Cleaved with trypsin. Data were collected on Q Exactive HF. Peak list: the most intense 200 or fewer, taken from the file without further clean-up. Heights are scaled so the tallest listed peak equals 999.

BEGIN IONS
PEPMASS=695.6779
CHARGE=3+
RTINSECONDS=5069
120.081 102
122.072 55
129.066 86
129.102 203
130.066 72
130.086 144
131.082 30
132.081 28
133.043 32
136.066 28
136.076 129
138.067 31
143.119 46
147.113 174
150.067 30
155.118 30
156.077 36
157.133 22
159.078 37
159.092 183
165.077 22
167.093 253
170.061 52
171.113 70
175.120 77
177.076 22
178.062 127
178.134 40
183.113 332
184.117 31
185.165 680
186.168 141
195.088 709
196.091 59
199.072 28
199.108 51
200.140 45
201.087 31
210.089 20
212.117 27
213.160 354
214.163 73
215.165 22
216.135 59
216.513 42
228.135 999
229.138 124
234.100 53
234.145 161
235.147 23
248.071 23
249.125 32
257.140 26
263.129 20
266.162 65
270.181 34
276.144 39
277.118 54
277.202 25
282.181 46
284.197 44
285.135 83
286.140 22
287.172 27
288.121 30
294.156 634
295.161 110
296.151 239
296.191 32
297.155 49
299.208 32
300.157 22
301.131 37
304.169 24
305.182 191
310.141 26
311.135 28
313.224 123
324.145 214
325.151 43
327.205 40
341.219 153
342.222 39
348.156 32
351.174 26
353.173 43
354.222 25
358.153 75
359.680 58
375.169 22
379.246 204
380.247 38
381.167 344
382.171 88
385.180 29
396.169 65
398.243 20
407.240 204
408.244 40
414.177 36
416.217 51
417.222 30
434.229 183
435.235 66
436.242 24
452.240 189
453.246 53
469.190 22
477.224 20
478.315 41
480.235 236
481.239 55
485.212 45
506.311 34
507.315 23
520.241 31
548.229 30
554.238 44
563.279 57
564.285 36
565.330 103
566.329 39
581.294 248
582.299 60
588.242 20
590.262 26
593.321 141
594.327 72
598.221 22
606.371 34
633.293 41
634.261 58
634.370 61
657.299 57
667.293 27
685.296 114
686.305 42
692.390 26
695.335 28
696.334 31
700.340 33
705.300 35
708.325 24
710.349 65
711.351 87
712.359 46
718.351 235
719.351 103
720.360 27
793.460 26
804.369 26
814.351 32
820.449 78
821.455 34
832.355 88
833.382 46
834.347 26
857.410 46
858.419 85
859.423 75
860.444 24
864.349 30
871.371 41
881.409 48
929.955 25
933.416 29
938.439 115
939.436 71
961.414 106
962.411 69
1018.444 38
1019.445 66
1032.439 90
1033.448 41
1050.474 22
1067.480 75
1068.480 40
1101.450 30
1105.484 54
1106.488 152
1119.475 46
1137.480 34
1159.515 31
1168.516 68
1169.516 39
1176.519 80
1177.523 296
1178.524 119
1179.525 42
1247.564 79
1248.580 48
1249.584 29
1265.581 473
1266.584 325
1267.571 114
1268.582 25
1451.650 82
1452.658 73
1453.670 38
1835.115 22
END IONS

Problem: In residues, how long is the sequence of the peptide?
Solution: 19 residues long.

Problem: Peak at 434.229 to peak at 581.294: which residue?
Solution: The spacing comes out at 147.065. That corresponds to phenylalanine (F), residue mass 147.068.

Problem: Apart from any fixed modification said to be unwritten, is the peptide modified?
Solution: No reportable modification.

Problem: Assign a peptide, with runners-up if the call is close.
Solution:
#1 GAVIVGHWPTEGYHFEASK: 99%

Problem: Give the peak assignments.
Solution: 147.113 y1, 234.145 y2, 305.182 y3, 434.229 y4, 581.294 y5, 718.351 y6, 359.680 y6²⁺, 881.409 y7, 938.439 y8, 1067.480 y9, 1168.516 y10, 1265.581 y11, 633.293 y11²⁺, 1451.650 y12, 129.066 b2, 228.135 b3, 341.219 b4, 634.370 b7, 820.449 b8, 129.102 y1-H2O, 130.086 y1-NH3, 216.135 y2-H2O, 287.172 y3-H2O, 416.217 y4-H2O, 563.279 y5-H2O, 700.340 y6-H2O, 1247.564 y11-H2O, 200.140 a3, 313.224 a4, 606.371 a7, 270.181 internal IVG, 284.197 internal AVI, 288.121 internal TEG, 294.156 internal VGH, 348.156 internal FEA, 358.153 internal GYH, 381.167 internal GHW, 396.169 internal HFE-H2O, 407.240 internal IVGH, 414.177 internal HFE, 480.235 internal VGHW, 485.212 internal HFEA, 685.296 internal PTEGYH, 120.081 immonium F, 136.076 immonium Y, 159.092 immonium W, 229.138 b3+i, 235.147 y2+i, 295.161 internal VGH+i, 342.222 b4+i, 382.171 internal GHW+i, 408.244 internal IVGH+i, 417.222 y4-H2O+i, 435.235 y4+i, 436.242 y4+2i, 481.239 internal VGHW+i, 564.285 y5-H2O+i, 582.299 y5+i, 686.305 internal PTEGYH+i, 719.351 y6+i, 720.360 y6+2i, 821.455 b8+i, 939.436 y8+i, 1068.480 y9+i, 1169.516 y10+i, 1266.584 y11+i, 1452.658 y12+i, 1453.670 y12+2i

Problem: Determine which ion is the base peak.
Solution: m/z 228.135 is assigned as b3, that is, the first 3 residues (GAV), charge 1+.